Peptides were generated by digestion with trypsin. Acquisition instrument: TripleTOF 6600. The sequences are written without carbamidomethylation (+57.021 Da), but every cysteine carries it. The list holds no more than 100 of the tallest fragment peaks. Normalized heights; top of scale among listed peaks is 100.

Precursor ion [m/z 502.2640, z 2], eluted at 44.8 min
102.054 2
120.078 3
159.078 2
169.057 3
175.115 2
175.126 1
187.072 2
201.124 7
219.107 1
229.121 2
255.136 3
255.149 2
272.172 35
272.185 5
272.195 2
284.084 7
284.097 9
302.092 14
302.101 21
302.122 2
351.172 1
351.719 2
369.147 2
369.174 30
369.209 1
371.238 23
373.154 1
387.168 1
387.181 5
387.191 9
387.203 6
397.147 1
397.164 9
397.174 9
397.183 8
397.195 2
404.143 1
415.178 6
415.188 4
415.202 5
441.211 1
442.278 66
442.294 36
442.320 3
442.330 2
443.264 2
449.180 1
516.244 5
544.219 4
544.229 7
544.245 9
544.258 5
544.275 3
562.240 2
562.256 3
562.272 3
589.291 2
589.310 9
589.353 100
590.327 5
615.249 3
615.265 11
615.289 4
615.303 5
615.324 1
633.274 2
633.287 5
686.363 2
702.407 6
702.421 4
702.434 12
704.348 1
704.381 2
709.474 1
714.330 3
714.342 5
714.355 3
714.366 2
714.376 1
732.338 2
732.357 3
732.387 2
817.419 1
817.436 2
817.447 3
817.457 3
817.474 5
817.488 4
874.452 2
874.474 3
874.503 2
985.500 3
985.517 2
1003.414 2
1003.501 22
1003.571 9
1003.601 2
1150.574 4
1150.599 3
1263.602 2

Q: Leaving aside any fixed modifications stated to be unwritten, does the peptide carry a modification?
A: No, there is none to report.

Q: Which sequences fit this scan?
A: EGDIFAVPR, near certain, 99%

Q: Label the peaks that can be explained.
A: a1 (102.054), immonium F (120.078), a2 (159.078), b2 (187.072), y2-NH3 (255.149), y2 (272.172), b3-H2O (284.084), b3 (302.101), y6++ (351.719), y3 (371.238), a4 (387.191), b4-H2O (397.174), b4 (415.178), y4 (442.278), b5-H2O (544.245), b5 (562.256), y5 (589.353), b6-H2O (615.289), b6 (633.287), y6 (702.434), b7-H2O (714.342), b7 (732.357), y7 (817.457), y8 (874.474)

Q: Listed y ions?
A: y2, y3, y4, y5, y6, y7 and y8.